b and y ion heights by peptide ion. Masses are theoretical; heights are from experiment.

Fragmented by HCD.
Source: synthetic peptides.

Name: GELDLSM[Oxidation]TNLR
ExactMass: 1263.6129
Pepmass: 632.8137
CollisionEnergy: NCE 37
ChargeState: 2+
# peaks
175.119 [25.9] [y1]
187.071 [100.0] [b2]
288.203 [10.4] [y2]
300.155 [18.8] [b3]
325.668 [1.2] [y5^2]
369.184 [7.5] [y6^2]
402.246 [15.2] [y3]
415.182 [18.9] [b4]
425.726 [2.2] [y7^2]
483.240 [6.3] [y8^2]
503.294 [34.3] [y4]
528.266 [1.9] [b5]
615.298 [0.8] [b6]
650.329 [23.4] [y5]
737.361 [82.5] [y6]
850.445 [31.2] [y7]
965.472 [39.5] [y8]
1078.556 [7.9] [y9]

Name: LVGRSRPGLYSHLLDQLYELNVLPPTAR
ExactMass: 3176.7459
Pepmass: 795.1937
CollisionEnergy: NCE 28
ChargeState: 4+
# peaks
175.119 [2.9] [y1]
222.632 [1.5] [y4^2]
246.156 [1.3] [y2]
271.158 [17.4] [y5^2]
444.257 [8.7] [y4]
479.609 [1.8] [b13^3]
517.304 [2.5] [b14^3]
541.309 [100.0] [y5]
555.646 [13.2] [b15^3]
598.332 [49.2] [b16^3]
636.027 [36.3] [b17^3]
654.393 [48.3] [y6]
662.368 [8.2] [b12^2]
690.381 [10.2] [b18^3]
718.910 [7.1] [b13^2]
733.395 [41.4] [b19^3]
753.462 [13.4] [y7]
771.090 [11.2] [b20^3]
775.452 [10.5] [b14^2]
809.104 [10.6] [b21^3]
832.965 [28.2] [b15^2]
842.127 [15.7] [b22^3]
867.505 [23.5] [y8]
896.995 [23.5] [b16^2]
944.524 [1.4] [b25^3]
953.536 [23.9] [b17^2]
980.589 [9.2] [y9]
1035.068 [9.9] [b18^2]
1099.589 [19.6] [b19^2]
1109.631 [6.1] [y10]
1156.131 [5.7] [b20^2]
1213.153 [13.6] [b21^2]
1262.687 [6.4] [b22^2]
1272.695 [4.1] [y11]
1319.229 [3.6] [b23^2]

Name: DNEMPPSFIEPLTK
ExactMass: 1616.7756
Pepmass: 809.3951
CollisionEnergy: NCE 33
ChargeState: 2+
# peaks
147.113 [15.5] [y1]
230.077 [56.7] [b2]
248.160 [11.2] [y2]
359.120 [85.7] [b3]
458.297 [31.8] [y4]
490.160 [3.1] [b4]
516.292 [16.7] [y9^2]
564.819 [86.3] [y10^2]
587.340 [5.2] [y5]
700.424 [9.4] [y6]
847.492 [5.0] [y7]
934.524 [5.6] [y8]
1031.577 [22.2] [y9]
1128.630 [100.0] [y10]

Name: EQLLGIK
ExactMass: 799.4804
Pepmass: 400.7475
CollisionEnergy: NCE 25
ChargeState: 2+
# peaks
147.113 [23.1] [y1]
258.108 [5.7] [b2]
260.197 [6.1] [y2]
272.197 [2.7] [y5^2]
317.218 [100.0] [y3]
336.226 [1.2] [y6^2]
371.193 [1.7] [b3]
430.302 [51.9] [y4]
541.298 [0.3] [b5]
543.386 [56.0] [y5]
671.445 [2.8] [y6]

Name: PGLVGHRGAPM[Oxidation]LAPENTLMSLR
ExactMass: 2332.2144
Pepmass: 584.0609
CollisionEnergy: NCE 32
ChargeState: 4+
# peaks
155.081 [13.7] [b2]
175.119 [22.5] [y1]
268.166 [20.2] [b3]
288.203 [6.8] [y2]
314.847 [15.2] [b10^3]
363.859 [39.8] [b11^3]
367.234 [6.8] [b4]
375.235 [17.9] [y3]
423.241 [30.4] [b9^2]
506.276 [76.7] [y4]
530.776 [11.3] [y9^2]
545.285 [100.0] [b11^2]
566.295 [9.7] [y10^2]
572.295 [10.2] [b17^3]
601.827 [62.9] [b12^2]
619.360 [28.8] [y5]
637.345 [50.3] [b13^2]
656.336 [9.1] [y18^3]
720.407 [11.2] [y6]
750.393 [13.2] [b15^2]
807.414 [24.8] [b16^2]
834.450 [15.3] [y7]
845.474 [23.4] [b9]
1060.546 [44.5] [y9]
1273.683 [11.6] [b13]

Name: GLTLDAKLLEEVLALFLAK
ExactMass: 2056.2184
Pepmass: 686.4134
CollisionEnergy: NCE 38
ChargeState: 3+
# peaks
147.113 [39.4] [y1]
171.113 [54.3] [b2]
218.150 [66.9] [y2]
272.160 [49.5] [b3]
331.234 [54.9] [y3]
385.245 [3.4] [b4]
478.302 [73.8] [y4]
500.271 [7.4] [b5]
527.811 [2.5] [b10^2]
571.309 [8.9] [b6]
591.386 [52.9] [y5]
662.424 [100.0] [y6]
699.404 [7.2] [b7]
743.966 [3.2] [y13^2]
775.508 [87.4] [y7]
812.488 [29.9] [b8]
874.576 [27.4] [y8]
925.572 [13.9] [b9]
1003.619 [25.5] [y9]
1054.614 [13.7] [b10]
1132.661 [25.0] [y10]
1183.657 [25.3] [b11]
1245.745 [20.9] [y11]
1282.725 [4.8] [b12]
1358.829 [10.9] [y12]

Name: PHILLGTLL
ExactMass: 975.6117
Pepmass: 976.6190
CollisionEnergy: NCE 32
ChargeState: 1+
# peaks
235.119 [100.0] [b2]
348.203 [47.0] [b3]
461.287 [52.3] [b4]
574.371 [36.8] [b5]
631.393 [10.4] [b6]
732.440 [22.7] [b7]
845.524 [20.3] [b8]

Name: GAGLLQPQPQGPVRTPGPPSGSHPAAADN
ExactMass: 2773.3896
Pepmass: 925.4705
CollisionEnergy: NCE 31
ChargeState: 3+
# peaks
129.066 [5.3] [b2]
133.061 [2.7] [y1]
186.087 [37.9] [b3]
248.088 [6.6] [y2]
299.171 [85.3] [b4]
319.125 [2.1] [y3]
390.162 [6.3] [y4]
412.255 [47.5] [b5]
540.314 [15.5] [b6]
558.252 [93.8] [y6]
637.367 [3.1] [b7]
695.311 [6.6] [y7]
765.425 [5.6] [b8]
864.427 [4.6] [y18^2]
892.937 [17.9] [y19^2]
926.396 [8.1] [y10]
956.967 [2.4] [y20^2]
1005.493 [89.4] [y21^2]
1023.449 [6.6] [y11]
1069.522 [3.5] [y22^2]
1109.080 [8.8] [b23^2]
1118.049 [100.0] [y23^2]
1120.502 [8.3] [y12]
1177.523 [4.2] [y13]
1182.078 [2.9] [y24^2]
1228.643 [5.0] [b26^2]
1238.620 [6.2] [y25^2]
1274.576 [15.4] [y14]
1375.624 [3.0] [y15]
1654.902 [2.3] [b17]
1784.867 [3.7] [y19]